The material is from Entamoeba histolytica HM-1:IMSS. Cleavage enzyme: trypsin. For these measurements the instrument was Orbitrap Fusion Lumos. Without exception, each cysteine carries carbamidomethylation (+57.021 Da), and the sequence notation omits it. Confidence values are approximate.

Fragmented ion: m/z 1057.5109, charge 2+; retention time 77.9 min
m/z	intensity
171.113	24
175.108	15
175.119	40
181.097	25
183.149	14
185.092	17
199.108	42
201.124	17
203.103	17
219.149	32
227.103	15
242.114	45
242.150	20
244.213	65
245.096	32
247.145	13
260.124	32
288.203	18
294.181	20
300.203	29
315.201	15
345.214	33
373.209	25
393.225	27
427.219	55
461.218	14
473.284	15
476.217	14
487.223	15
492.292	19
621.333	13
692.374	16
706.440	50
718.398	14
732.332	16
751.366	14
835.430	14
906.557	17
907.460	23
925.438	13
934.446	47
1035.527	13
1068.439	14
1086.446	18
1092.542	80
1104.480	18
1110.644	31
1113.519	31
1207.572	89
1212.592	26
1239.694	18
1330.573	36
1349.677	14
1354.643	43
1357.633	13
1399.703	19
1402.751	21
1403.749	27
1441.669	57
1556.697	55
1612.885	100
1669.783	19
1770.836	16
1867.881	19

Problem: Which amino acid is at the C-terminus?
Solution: Arginine (R).

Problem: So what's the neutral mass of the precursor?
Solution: Result 2113.007 Da; calc: (m/z − 1.00728) × 2.

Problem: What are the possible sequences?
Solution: VFPTLDSFN[+0.9840]GQNTAEVFAR
Chance of being right: 99%

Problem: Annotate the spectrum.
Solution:
175.119  y1+
393.225  y3+
492.292  y4+
621.333  y5+
692.374  y6+
1035.527  y9+
1092.542  y10+
1354.643  y12+
1441.669  y13+
1556.697  y14+
1669.783  y15+
1770.836  y16+
1867.881  y17+
934.446  y17++
247.145  b2+
907.460  b8+
1207.572  b11+
925.438  y17-H2O++
219.149  a2+
427.219  int. PTLD